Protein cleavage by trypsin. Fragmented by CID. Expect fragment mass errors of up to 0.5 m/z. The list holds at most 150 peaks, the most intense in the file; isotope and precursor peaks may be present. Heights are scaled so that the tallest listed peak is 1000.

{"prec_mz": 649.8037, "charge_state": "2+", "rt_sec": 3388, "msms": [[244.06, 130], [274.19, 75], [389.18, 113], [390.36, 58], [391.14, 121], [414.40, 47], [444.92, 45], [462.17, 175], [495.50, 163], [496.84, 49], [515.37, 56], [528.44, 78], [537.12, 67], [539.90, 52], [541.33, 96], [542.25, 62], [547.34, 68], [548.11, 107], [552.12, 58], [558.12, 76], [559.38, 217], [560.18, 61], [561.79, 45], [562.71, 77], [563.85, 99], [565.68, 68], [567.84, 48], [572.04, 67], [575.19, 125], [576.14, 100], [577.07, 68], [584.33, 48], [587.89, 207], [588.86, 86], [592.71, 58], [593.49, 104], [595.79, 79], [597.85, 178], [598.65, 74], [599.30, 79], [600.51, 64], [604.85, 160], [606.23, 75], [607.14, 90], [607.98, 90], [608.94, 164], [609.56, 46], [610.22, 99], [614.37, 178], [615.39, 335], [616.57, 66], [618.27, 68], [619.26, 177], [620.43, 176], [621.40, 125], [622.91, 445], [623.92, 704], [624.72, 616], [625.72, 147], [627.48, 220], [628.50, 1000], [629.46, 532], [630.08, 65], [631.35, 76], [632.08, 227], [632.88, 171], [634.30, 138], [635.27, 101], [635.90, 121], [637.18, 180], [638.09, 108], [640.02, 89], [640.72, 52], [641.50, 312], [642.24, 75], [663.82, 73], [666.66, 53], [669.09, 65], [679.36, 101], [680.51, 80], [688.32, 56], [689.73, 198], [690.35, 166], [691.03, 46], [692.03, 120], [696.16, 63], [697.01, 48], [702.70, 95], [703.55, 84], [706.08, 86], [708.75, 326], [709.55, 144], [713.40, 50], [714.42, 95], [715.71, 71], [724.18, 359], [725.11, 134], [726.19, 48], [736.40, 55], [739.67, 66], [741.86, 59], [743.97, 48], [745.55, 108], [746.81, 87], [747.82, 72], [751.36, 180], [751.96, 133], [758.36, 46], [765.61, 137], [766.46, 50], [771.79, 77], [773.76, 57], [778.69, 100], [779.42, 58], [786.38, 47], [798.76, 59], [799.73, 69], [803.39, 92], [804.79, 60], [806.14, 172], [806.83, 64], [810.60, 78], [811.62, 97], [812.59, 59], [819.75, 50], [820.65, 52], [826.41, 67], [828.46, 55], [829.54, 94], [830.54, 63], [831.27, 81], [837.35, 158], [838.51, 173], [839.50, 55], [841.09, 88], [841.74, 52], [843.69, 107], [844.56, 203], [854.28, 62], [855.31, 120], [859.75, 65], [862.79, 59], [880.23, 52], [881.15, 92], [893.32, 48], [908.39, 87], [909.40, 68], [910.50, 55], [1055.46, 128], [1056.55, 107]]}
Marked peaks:
274.19 → y(2)
389.18 → y(3)
724.18 → y(6)
837.35 → y(7)
908.39 → y(8)
1055.46 → y(9)
244.06 → b(2)
391.14 → b(3)
462.17 → b(4)
575.19 → b(5)
690.35 → b(6)
725.11 → y(6) isotope
1056.55 → y(9) isotope
First choice: [+57.0215]-GEFAIDGYDVR (prob. 30%); or GE[+57.0215]FAIDGYDVR (prob. 5%); or other (prob. 65%)
The fragments leave the site open.
Observed mass: 1297.593 Da